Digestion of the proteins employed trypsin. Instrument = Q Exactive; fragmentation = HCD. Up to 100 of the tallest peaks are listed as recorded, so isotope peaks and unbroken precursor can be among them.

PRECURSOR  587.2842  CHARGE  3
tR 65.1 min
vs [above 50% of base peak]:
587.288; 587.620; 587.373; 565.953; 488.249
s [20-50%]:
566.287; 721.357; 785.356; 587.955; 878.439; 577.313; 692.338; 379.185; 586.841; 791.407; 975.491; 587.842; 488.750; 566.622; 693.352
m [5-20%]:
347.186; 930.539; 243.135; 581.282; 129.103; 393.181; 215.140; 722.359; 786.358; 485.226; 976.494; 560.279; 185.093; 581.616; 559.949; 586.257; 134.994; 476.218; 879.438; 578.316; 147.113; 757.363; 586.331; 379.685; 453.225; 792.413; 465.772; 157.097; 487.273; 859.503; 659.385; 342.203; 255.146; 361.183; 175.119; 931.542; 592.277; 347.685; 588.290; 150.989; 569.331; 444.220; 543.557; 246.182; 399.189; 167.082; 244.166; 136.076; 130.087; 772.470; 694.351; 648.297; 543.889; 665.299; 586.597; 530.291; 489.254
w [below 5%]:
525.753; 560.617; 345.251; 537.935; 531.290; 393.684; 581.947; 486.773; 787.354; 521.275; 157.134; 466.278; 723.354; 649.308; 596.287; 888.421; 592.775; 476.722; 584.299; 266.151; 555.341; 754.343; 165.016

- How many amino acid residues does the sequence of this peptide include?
  The peptide has 15 residues.

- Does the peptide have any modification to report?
  Yes, modified as follows: oxidation on M4 and carbamidomethylation on C5.

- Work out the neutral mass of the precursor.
  The value is 1758.831 Da, the product of (m/z − 1.00728) and 3.

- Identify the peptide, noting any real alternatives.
  #1 ALRM[+15.9949]C[+57.0215]HPSVDGFTPR [0.99]

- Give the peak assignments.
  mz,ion
587.288,prec+++
587.620,prec+++ 13C
565.953,prec-CH4SO+++
488.249,y9++
566.287,prec-CH4SO+++ 13C
721.357,b6-CH4SO+
785.356,b6+
587.955,prec+++ 13C2
878.439,y8+
577.313,y5+
692.338,y6+
791.407,y7+
975.491,y9+
488.750,y9++ 13C
566.622,prec-CH4SO+++ 13C2
581.282,prec-H2O+++
393.181,b6++
722.359,b6-CH4SO+ 13C
786.358,b6+ 13C
485.226,b8++
976.494,y9+ 13C
581.616,prec-H2O+++ 13C
476.218,b8-H2O++
879.438,y8+ 13C
578.316,y5+ 13C
757.363,a6+
792.413,y7+ 13C
255.146,y2-NH3+
175.119,y1+
592.277,b10++
588.290,prec+++ 13C3
399.189,PSVD internal
648.297,b5+
489.254,y9++ 13C2
525.753,b9-H2O++
393.684,b6++ 13C
581.947,prec-H2O+++ 13C2
787.354,b6+ 13C2
157.134,a2+
592.775,b10++ 13C
476.722,b8-H2O++ 13C
584.299,b5-CH4SO+

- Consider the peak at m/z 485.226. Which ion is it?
  That peak, m/z 485.226, is b8++: the first 8 residues (ALRMCHPS), charge 2+.

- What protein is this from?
  Carbamoyl-phosphate synthase [ammonia], mitochondrial (Cps1, Q8C196), residues 812 to 826.

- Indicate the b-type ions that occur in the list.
  b5, b6, b8 and b10.

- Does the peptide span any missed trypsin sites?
  The number of missed sites is 1: after R3.